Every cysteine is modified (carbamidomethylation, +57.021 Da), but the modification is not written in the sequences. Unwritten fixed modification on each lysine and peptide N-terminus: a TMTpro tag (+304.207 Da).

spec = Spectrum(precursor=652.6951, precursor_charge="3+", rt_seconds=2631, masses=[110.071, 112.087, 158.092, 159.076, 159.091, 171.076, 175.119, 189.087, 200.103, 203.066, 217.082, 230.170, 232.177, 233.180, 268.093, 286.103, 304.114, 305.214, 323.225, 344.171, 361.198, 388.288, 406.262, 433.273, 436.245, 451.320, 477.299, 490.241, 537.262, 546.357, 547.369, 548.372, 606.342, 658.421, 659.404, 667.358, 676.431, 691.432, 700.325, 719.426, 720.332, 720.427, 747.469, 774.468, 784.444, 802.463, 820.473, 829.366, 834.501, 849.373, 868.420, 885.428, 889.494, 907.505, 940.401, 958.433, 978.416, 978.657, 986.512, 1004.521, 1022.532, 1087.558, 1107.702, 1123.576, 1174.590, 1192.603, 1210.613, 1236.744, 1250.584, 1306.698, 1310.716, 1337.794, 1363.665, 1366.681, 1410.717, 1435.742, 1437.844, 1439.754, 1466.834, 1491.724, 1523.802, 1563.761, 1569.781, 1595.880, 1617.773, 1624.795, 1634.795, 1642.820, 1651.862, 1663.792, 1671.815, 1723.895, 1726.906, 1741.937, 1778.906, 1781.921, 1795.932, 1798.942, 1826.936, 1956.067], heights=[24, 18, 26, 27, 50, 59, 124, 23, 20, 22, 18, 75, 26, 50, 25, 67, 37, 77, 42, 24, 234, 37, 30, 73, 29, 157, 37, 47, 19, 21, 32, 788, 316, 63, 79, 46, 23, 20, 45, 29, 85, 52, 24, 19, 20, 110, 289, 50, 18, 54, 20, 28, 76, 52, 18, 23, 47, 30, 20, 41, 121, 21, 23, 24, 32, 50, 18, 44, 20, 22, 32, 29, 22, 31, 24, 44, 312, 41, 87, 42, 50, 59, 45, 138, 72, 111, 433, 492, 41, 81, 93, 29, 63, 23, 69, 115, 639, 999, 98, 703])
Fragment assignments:
- y1+ +R, 175.119
- y2+ +W, 361.198
- y3+ +E, 490.241
- y5+ +TE, 720.332
- y6+ +E, 849.373
- y7+ +E, 978.416
- y8+ +K, 1410.717
- y9+ +I, 1523.802
- b1+ +Q, 433.273
- b2+ +I, 546.357
- b3+ +K, 978.657
- b4+ +E, 1107.702
- b5+ +E, 1236.744
- b6+ +T, 1337.794
- b7+ +E, 1466.834
- b8+ +E, 1595.880
- y1-NH3+, 158.092
- y2-NH3+, 344.171
- precursor+, 1956.067
- immonium R-NH3, 112.087
- immonium W, 159.091
- cleaved tag, 305.214
Peptide call: QIKEETEEWR
Assignment confidence: strong
Calculated mass: 1955.0609 Da
Mass error: +1.3 ppm
Intensity explained: 21%
Cleavages seen: 9 of 9
Neutral mass: 1955.063 Da

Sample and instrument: Derived from Rattus norvegicus. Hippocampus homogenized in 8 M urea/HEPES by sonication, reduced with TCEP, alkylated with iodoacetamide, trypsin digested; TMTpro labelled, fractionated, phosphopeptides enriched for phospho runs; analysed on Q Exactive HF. The sample: material: hippocampus; time: aged (70 weeks old at start); tmt mix: ethanol gavage and water gavage rats; fraction: 20. Enzyme used for proteolysis: trypsin. Spectra from Q Exactive HF.